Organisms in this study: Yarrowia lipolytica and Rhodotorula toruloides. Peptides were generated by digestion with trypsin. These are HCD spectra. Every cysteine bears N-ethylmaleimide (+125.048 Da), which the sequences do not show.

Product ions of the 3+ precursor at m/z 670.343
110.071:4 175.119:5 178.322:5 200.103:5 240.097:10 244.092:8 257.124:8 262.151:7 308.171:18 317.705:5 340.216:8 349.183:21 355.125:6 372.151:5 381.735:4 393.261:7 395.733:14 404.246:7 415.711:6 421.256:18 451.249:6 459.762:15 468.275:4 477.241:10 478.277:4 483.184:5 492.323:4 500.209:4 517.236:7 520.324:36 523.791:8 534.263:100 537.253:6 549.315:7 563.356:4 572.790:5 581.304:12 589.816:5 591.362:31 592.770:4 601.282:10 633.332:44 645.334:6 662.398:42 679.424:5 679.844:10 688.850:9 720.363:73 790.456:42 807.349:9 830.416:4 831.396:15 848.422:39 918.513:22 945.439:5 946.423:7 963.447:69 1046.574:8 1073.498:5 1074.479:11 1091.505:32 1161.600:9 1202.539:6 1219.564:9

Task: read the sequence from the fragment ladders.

The precursor m/z of 670.343 at charge 3+ translates to a neutral mass of 2008.007 Da.

We read the y series from the C-terminus, starting from water plus a proton (19.018):
y1 175.119: +156.101 = R
y2 262.151: +87.032 = S
y3 349.183: +87.032 = S
y4 477.241: +128.058 = Q
y5 534.263: +57.022 = G
y6 633.332: +99.069 = V
y7 720.363: +87.031 = S
y8 848.422: +128.059 = Q
y9 963.447: +115.025 = D
y10 1091.505: +128.058 = Q
y11 1219.564: +128.059 = Q
Remainder from the last y ion to MH+: 789.45 = residues not identified by this step

With a proton (1.007) as the starting point, the b ladder from the N-terminus reads:
b? 308.171: +307.164 = residues not identified by this step
b? 421.256: +113.085 = L/I
b? 520.324: +99.068 = V
b? 591.362: +71.038 = A
b? 662.398: +71.036 = A
b? 790.456: +128.058 = Q
b? 918.513: +128.057 = Q
b? 1046.574: +128.061 = Q
b? 1161.600: +115.026 = D

From these steps alone: <gap 307.164>LVAAQQQDQSVGQSSR. Any L could be I.

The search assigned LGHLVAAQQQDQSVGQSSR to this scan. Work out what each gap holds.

Gap 307.164 -> LGH (307.164)
Peptide mass: 2008.009 Da (calculated).

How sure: near certain, 99%
Fragment ions: y1 (175.119), y2 (262.151), y3 (349.183), y4 (477.241), y5 (534.263), y6 (633.332), y7 (720.363), y8 (848.422), y9 (963.447), y10 (1091.505), y11 (1219.564), b3 (308.171), b4 (421.256), b5 (520.324), b6 (591.362), b7 (662.398), b8 (790.456), b8^2 (395.733), b9 (918.513), b9^2 (459.762), b10 (1046.574), b10^2 (523.791), b11 (1161.600), b11^2 (581.304), b12^2 (645.334), b13^2 (688.850), y5-NH3 (517.236), y8-H2O (830.416), y8-NH3 (831.396), y8-H2O^2 (415.711), y9-H2O (945.439), y9-NH3 (946.423), y10-H2O (1073.498), y10-NH3 (1074.479), y10-H2O^2 (537.253), y11-NH3 (1202.539), y11-H2O^2 (601.282), b9-NH3^2 (451.249), b11-NH3^2 (572.790), b13-H2O^2 (679.844), a4 (393.261), internal-AQ (200.103), internal-QD (244.092), internal-QQ (257.124), internal-QQD (372.151), internal-QQQD (500.209), imm. H (110.071)